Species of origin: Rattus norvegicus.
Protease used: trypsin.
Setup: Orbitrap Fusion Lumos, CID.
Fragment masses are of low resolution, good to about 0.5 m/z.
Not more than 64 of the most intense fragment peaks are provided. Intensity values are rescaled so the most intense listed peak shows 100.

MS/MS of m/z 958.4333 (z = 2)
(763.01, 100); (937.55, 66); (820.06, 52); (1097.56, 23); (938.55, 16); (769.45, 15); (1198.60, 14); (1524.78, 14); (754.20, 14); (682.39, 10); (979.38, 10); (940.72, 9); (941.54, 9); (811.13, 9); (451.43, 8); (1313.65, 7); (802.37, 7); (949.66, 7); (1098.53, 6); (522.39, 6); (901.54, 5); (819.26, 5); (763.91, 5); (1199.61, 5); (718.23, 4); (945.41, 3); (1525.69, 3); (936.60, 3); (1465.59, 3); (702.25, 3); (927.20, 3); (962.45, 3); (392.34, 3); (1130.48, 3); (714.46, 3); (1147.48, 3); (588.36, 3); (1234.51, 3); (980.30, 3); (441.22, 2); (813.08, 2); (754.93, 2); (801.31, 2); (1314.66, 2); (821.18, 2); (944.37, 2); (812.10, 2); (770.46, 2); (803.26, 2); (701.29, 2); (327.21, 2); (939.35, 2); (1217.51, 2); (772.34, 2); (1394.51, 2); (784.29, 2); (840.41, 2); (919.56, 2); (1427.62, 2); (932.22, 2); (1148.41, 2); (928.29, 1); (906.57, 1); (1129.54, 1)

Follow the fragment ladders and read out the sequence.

Precursor (2+) at m/z 958.4333: neutral mass 1914.852 Da.

Reading the y ions from the C-terminus, with water plus a proton (19.018) as the start:
y1 451.43: +432.41 = K(+304.21)
y2 522.39: +70.96 = A
y3 682.39: +160.00 = C(+57.02)
y4 769.45: +87.06 = S
y5 840.41: +70.96 = A
y6 937.55: +97.14 = P
y7 1097.56: +160.01 = C(+57.02)
y8 1198.60: +101.04 = T
y9 1313.65: +115.05 = D
y11 1524.78: +211.13 = a gap (could be N + P, in either order)
From the last y ion to the whole peptide (MH+): 391.08 = a stretch of undetermined residues

From a start of one proton (1.007), the b ions read from the N-terminal end:
b(n) 718.23: +717.22 = a stretch of undetermined residues
b(n) 819.26: +101.03 = T
b(n) 979.38: +160.12 = C(+57.02)
b(n) 1147.48: +168.10 = a gap (could be A + P, in either order)
b(n) 1234.51: +87.03 = S
b(n) 1394.51: +160.00 = C(+57.02)
b(n) 1465.59: +71.08 = A
MH+ minus water minus the last b ion: 432.26 = K(+304.21)

From these steps alone: <391.08><211.13>DTC(+57.02)PASC(+57.02)AK(+304.21).

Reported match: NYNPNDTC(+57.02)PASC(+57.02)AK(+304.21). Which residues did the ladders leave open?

391.08: NYN, 391.149 by calculation
211.13: PN, 211.096 by calculation
The whole peptide comes to 1914.852 Da, against 1914.852 measured.

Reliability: 0.99
Peak labels: 451.43 -> y1+, 522.39 -> y2+, 682.39 -> y3+, 769.45 -> y4+, 840.41 -> y5+, 937.55 -> y6+, 1097.56 -> y7+, 1198.60 -> y8+, 1313.65 -> y9+, 714.46 -> y10++, 1524.78 -> y11+, 763.01 -> y11++, 820.06 -> y12++, 901.54 -> y13++, 718.23 -> b6+, 819.26 -> b7+, 979.38 -> b8+, 1147.48 -> b10+, 1234.51 -> b11+, 1394.51 -> b12+, 1465.59 -> b13+, 919.56 -> y6-H2O+, 811.13 -> y12-H2O++, 701.29 -> b6-NH3+, 801.31 -> b7-H2O+, 802.37 -> b7-NH3+, 962.45 -> b8-NH3+, 1129.54 -> b10-H2O+, 1130.48 -> b10-NH3+, 1217.51 -> b11-NH3+, 949.66 -> p-H2O++, 770.46 -> y4+ iso1, 803.26 -> b7-NH3+ iso1, 938.55 -> y6+ iso1, 980.30 -> b8+ iso1, 1098.53 -> y7+ iso1, 1148.41 -> b10+ iso1, 1199.61 -> y8+ iso1, 1314.66 -> y9+ iso1, 1525.69 -> y11+ iso1